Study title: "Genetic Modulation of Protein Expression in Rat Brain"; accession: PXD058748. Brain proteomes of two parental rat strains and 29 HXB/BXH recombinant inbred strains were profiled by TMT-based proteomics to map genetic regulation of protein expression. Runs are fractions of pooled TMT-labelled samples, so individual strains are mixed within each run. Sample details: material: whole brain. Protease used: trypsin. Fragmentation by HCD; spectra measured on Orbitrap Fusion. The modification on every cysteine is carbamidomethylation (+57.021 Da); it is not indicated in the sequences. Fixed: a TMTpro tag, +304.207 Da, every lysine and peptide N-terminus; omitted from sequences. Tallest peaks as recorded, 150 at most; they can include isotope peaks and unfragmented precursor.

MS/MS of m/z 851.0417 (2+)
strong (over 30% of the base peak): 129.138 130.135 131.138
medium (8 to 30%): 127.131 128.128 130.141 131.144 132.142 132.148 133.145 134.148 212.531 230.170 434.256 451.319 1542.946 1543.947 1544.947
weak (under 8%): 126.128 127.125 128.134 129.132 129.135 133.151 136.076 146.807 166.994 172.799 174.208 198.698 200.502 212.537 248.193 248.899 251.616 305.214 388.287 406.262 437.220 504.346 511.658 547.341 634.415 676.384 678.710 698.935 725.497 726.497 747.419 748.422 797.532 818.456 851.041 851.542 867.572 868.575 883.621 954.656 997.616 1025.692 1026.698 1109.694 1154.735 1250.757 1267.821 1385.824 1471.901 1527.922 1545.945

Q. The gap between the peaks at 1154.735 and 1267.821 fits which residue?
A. The two peaks differ by 113.086; this matches leucine or isoleucine (L/I), residue mass 113.084.

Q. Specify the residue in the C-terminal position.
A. The residue is lysine (K).

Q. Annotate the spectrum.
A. 451.319: y1 +K; 883.621: y2 +K; 954.656: y3 +A; 1025.692: y4 +A; 1154.735: y5 +E; 1267.821: y6 +L; 634.415: y6²⁺; 434.256: b1 +E; 547.341: b2 +L; 676.384: b3 +E; 747.419: b4 +A; 818.456: b5 +A; 1250.757: b6 +K; 406.262: a1; 851.041: prec²⁺; 305.214: whole tag; 126.128: tag reporter; 127.125: tag reporter; 127.131: tag reporter; 128.128: tag reporter; 128.134: tag reporter; 129.132: tag reporter; 129.135: tag reporter; 129.138: tag reporter; 130.135: tag reporter; 130.141: tag reporter; 131.138: tag reporter; 131.144: tag reporter; 132.142: tag reporter; 132.148: tag reporter; 133.145: tag reporter; 133.151: tag reporter; 134.148: tag reporter; 748.422: b4 13C; 851.542: prec²⁺ 13C; 1026.698: y4 13C

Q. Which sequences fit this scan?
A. ELEAAKK, probability 99%